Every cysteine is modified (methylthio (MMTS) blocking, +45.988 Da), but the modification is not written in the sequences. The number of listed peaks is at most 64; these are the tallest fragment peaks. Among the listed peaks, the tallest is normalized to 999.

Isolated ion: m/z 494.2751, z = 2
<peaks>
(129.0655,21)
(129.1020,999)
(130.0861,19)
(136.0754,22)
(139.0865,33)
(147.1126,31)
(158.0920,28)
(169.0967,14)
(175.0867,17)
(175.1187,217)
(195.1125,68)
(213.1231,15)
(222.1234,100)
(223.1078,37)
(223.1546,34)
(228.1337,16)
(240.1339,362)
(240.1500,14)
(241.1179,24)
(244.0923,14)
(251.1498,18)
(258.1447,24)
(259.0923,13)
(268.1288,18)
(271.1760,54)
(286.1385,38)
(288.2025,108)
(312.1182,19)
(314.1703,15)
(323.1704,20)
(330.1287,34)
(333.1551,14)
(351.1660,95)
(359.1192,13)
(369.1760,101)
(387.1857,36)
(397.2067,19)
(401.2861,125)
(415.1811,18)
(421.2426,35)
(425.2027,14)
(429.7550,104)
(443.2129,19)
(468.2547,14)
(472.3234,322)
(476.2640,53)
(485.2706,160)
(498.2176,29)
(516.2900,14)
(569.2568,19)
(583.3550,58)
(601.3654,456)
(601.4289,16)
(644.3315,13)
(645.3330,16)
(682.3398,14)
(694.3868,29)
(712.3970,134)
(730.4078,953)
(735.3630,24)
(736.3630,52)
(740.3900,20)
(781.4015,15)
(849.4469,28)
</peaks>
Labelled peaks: 730.4078 [y6]; 601.3654 [y5]; 240.1339 [b2-H2O]; 472.3234 [y4]; 175.1187 [y1]; 485.2706 [prec-H2O++]; 712.3970 [y6-H2O]; 401.2861 [y3]; 288.2025 [y2]; 429.7550 [y7++]; 369.1760 [b3-H2O]; 583.3550 [y5-H2O]; 271.1760 [y2-NH3]; 387.1857 [b3]; 421.2426 [y7-NH3++]; 330.1287 [EEA internal]; 498.2176 [b4-H2O]; 158.0920 [y1-NH3]; 258.1447 [b2]; 241.1179 [b2-NH3]; 312.1182 [EEA-H2O internal]; 443.2129 [EEAL internal]; 569.2568 [b5-H2O]; 314.1703 [EAL internal]; 682.3398 [b6-H2O]; 259.0923 [EE internal]
Top hit: EKEEALLR - secure, 99%
Modifications: none
Elemental formula: C42H74N12O15
Monoisotopic mass: 986.5397 Da
Share of listed intensity explained: 63%
Bond coverage: 7 of 7
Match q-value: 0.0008
Protein match: RING-type E3 ubiquitin transferase (AXG93_2318s1000, A0A176VN66)
Residues: 208-215
Organism: Marchantia polymorpha
Order not fixed by the main ion series: none

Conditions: Sample source (organism): Marchantia polymorpha. The proteins had been digested by trypsin. Fragmentation by HCD; spectra measured on Orbitrap Exploris 480.